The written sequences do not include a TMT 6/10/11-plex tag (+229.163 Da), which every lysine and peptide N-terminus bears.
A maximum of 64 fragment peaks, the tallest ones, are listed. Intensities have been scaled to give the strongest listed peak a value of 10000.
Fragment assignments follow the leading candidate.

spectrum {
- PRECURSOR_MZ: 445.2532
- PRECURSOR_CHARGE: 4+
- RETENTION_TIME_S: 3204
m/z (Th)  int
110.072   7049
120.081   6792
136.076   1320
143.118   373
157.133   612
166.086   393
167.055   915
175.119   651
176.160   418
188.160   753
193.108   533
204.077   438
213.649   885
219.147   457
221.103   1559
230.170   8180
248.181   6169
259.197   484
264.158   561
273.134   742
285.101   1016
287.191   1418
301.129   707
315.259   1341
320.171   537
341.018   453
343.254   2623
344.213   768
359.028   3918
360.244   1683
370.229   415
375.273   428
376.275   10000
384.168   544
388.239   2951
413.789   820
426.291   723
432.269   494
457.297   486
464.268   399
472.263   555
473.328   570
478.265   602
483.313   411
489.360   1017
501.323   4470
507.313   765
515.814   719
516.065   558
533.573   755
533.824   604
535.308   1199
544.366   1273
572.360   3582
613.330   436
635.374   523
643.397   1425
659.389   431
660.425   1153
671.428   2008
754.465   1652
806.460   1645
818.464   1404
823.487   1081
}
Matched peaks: y1 +K at 376.28 | y2 +L at 489.36 | y4 +GN at 660.43 | y5 +Y at 823.49 | b1 +L at 343.25 | b3 +TG at 501.32 | b4 +A at 572.36 | b5 +V at 671.43 | b6 +M(ox) at 818.46 | b7++ +H at 478.27 | y4-NH3 at 643.40 | y5-NH3 at 806.46 | y6-NH3++ at 472.26 | b2-H2O at 426.29 | b3-H2O at 483.31 | b6-CH4SO at 754.47 | a1 at 315.26 | a3 at 473.33 | a4 at 544.37 | HY-CO internal at 273.13 | M(ox)H internal at 285.10 | HY internal at 301.13 | VM(ox)H internal at 384.17 | imm. H at 110.07 | imm. Y at 136.08 | whole tag at 230.17
Shortlist:
  LTGAVM(ox)HYGNLK, confident
PTMs: oxidation on M6; Molecular formula: C74[13C]8H134N18[15N]2O21S; Precursor error: -7.0 ppm; Order taken from the database: T2-G3, G9-N10

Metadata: Sample source (organism): Equus caballus. The enzyme used for digestion was trypsin. Instrument = Q Exactive HF.